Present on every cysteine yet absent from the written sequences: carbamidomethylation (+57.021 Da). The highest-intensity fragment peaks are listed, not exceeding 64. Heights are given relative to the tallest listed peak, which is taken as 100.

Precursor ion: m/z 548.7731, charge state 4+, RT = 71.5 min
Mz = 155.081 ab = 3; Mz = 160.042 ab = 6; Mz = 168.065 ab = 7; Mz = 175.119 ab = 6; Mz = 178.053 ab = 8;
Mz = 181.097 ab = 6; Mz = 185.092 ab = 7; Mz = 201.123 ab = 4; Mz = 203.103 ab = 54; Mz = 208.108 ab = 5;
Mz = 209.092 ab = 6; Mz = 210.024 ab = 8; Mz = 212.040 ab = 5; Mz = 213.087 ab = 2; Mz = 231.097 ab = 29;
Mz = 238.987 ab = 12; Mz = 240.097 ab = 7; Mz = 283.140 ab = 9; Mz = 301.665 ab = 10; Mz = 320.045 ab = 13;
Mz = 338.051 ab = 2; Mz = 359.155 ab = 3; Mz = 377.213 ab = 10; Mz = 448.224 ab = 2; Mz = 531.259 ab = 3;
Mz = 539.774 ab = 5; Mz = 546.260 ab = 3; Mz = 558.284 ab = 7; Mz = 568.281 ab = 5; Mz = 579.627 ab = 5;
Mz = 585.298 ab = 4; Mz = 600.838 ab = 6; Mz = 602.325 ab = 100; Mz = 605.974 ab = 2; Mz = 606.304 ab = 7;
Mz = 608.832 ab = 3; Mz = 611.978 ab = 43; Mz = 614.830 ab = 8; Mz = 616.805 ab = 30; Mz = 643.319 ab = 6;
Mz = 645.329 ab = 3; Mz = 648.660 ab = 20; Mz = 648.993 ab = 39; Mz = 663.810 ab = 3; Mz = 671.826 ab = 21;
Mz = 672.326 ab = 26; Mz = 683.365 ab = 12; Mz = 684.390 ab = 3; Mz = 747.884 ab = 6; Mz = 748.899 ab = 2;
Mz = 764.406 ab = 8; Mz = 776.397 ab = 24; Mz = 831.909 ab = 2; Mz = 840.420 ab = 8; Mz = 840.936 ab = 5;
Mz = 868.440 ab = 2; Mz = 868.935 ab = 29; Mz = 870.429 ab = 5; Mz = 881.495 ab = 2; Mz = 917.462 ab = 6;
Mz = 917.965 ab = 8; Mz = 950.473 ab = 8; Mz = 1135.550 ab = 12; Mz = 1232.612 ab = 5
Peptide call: TEQPGQGEHLRELDPQTTR
Reliability: 0.99
Source protein: Probable non-ribosomal peptide synthetase (PA2402, Q9I179)
Position in protein: 1747-1765
Stretches of unproven order: T1-E2, L10-D14, P15-Q16
Fragment ions: 155.081 int. PG, 175.119 y1, 203.103 a2, 213.087 b2-H2O, 231.097 b2, 283.140 int. QPG, 301.665 y5++, 359.155 b3, 377.213 y3, 579.627 y15+++, 585.298 y5-NH3, 602.325 y5, 611.978 y16+++, 614.830 y10++, 683.365 y11++, 747.884 y12++, 776.397 y13++, 831.909 y14-NH3++, 840.420 y14++, 868.935 y15++, 917.462 y16++, 917.965 y16++ iso1

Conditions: The sample was taken from Pseudomonas aeruginosa PAO1. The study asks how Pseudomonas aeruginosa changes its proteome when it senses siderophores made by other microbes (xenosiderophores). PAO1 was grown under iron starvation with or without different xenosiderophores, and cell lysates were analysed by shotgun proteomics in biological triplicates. Experimental condition: strain: PAO1; material: cell lysate; medium: iron-starvation medium. Proteins were proteolysed with trypsin. Acquisition was done on Q Exactive.